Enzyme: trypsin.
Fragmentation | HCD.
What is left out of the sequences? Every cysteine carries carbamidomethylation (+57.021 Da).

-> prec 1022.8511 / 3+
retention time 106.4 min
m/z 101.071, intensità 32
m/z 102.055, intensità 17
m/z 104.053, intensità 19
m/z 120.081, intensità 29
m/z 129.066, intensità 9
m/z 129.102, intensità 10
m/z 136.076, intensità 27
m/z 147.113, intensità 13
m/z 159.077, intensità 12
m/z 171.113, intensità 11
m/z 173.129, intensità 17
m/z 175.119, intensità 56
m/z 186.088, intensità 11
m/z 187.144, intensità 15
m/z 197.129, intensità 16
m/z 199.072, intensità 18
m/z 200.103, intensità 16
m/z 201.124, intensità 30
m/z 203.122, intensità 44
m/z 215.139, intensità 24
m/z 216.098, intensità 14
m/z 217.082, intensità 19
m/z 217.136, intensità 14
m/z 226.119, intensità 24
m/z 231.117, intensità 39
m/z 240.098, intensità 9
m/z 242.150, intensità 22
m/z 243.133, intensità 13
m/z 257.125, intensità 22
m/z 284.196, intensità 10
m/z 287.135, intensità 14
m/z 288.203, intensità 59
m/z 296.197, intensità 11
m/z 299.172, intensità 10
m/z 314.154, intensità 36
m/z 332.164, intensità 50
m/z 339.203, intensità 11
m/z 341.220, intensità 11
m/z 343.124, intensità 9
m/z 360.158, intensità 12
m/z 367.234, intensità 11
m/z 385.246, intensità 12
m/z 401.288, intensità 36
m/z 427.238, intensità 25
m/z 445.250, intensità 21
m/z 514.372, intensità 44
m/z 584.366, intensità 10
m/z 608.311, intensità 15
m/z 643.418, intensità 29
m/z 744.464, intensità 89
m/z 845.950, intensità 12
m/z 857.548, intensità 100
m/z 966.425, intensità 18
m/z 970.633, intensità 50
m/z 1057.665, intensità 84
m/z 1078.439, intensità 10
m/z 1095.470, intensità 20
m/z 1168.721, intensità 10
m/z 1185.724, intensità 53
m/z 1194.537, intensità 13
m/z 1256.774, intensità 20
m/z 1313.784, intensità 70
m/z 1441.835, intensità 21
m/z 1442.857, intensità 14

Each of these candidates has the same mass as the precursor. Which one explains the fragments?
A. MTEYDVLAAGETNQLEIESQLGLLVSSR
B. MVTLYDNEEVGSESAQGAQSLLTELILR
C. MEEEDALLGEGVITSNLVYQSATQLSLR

Final answer: B, MVTLYDNEEVGSESAQGAQSLLTELILR. Ion types: b and y; matched: 1 for A, 19 for B and 2 for C.

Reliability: 99%
Fragment matches:
175.119: y1
288.203: y2
401.288: y3
514.372: y4
643.418: y5
744.464: y6
857.548: y7
970.633: y8
1057.665: y9
1185.724: y10
1313.784: y12
1441.835: y13
231.117: b2
332.164: b3
445.250: b4
608.311: b5
966.425: b8
1095.470: b9
1194.537: b10
314.154: b3-H2O
427.238: b4-H2O
1078.439: b9-NH3
203.122: a2
129.066: internal-GA
159.077: internal-SA
173.129: internal-VT-CO
186.088: internal-QG
187.144: internal-TL-CO
197.129: internal-TL-H2O
199.072: internal-SE-H2O
200.103: internal-AQ
201.124: internal-VT
215.139: internal-TL
216.098: internal-QS
217.082: internal-SE
243.133: internal-EL
257.125: internal-AQG
287.135: internal-SAQ
101.071: immonium Q
102.055: immonium E
104.053: immonium M
136.076: immonium Y